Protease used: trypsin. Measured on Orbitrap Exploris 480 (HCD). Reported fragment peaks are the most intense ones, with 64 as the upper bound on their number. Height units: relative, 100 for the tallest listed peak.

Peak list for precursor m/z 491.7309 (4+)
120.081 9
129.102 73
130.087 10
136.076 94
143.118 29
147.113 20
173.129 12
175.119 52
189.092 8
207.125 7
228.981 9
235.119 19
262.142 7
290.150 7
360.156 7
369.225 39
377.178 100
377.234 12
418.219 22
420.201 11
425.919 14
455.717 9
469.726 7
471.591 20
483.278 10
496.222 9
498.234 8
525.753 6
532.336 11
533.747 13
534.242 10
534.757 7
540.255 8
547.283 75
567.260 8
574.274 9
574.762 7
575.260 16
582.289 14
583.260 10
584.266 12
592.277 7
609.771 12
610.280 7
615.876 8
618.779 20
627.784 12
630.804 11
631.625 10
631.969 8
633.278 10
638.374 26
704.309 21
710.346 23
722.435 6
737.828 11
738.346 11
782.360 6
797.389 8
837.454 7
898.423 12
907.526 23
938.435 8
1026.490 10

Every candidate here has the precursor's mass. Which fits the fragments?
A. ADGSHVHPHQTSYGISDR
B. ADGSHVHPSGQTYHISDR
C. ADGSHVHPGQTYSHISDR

A, which is ADGSHVHPHQTSYGISDR.

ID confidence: 0.99
Fragment annotation: y3+ 377.178 | Imm-Y 136.076 | y5+ 547.283 | y1+ 175.119 | y6+ 710.346 | b7+ 704.309 | b12-H2O++ 618.779 | int. HP 235.119 | b11-H2O++ 575.260 | b10++ 533.747 | y8+ 898.423 | b12++ 627.784 | b11++ 584.266 | y11++ 630.804 | b14++ 737.828 | y9+ 1026.490 | y17+++ 631.625 | y15+++ 574.274 | y3++ 189.092 | b9+ 938.435 | y7+ 797.389 | b6+ 567.260 | y3-NH3+ 360.156 | y2+ 290.150 | int. HP-CO 207.125